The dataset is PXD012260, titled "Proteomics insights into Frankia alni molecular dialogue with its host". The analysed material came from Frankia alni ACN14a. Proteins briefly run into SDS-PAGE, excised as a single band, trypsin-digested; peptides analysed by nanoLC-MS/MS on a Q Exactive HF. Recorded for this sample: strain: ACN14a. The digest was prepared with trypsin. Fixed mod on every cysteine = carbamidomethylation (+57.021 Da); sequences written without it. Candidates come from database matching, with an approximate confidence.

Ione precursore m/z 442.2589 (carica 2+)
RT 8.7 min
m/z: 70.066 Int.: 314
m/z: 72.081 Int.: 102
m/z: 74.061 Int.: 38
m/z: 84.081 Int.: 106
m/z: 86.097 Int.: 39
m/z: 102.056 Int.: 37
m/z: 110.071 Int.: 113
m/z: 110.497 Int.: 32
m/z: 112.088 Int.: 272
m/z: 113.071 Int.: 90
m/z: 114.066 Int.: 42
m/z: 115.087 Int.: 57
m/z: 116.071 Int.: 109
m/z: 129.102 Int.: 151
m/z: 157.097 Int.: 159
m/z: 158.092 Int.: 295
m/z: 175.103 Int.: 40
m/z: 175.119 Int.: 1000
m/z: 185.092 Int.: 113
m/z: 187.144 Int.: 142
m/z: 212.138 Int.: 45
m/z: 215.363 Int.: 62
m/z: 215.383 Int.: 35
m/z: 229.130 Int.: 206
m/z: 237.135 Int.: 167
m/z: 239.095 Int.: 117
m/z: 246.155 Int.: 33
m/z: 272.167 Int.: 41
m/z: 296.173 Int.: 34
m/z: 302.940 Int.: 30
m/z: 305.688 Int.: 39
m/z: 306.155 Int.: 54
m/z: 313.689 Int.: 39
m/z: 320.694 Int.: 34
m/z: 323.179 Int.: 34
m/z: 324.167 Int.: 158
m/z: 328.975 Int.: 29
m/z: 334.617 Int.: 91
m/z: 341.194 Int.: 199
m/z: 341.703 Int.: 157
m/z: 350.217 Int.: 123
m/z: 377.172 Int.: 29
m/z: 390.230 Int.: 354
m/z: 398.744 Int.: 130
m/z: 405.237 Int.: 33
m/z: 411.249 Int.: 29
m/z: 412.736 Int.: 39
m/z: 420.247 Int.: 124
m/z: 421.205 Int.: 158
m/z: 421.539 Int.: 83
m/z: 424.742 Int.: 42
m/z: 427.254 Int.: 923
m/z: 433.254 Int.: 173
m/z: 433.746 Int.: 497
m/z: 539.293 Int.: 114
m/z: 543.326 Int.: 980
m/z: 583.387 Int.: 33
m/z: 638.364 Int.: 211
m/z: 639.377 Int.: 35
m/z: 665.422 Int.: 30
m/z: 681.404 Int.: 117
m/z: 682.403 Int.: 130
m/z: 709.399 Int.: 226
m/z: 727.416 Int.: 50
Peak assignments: {"y1 +R": 175.119, "y2 +A": 246.155, "y5 +PTV": 543.326, "y5^2": 272.167, "y6^2 +R": 350.217, "y7^2 +P": 398.744, "b2 +SP": 185.092, "b3 +R": 341.194, "b5 +PT": 539.293, "b6 +V": 638.364, "b7 +A": 709.399, "y1-17": 158.092, "y2-17": 229.130, "y6-17": 682.403, "y6-17^2": 341.703, "y7-17^2": 390.230, "b3-18": 323.179, "b3-17": 324.167, "a2": 157.097, "a7": 681.404, "p-18^2": 433.254, "p-17^2": 433.746, "immonium P": 70.066, "immonium V": 72.081, "immonium T": 74.061, "immonium R-17": 112.088}
Peptide candidates:
#1 SPRPTVAR (high)
Chemical formula: C37H66N14O11
Precursor error: -0.3 ppm
Matched intensity: 65%
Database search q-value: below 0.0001
Species: Frankia alni
Neutral mass: 882.503 Da
Order taken from the database: P4-T5